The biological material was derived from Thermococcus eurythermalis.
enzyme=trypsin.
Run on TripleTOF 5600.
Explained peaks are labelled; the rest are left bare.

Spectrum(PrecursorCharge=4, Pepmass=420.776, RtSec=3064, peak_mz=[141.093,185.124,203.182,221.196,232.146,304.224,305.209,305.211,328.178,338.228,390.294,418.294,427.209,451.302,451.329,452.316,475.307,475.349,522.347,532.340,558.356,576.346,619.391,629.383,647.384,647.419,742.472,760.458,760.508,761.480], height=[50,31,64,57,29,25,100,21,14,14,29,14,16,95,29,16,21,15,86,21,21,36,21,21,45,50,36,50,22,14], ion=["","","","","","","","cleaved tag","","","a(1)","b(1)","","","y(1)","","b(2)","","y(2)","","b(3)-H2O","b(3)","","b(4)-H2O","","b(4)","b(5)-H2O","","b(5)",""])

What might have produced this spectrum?
[+304.2054]-IGTALIALTAK[+304.2054] (confident)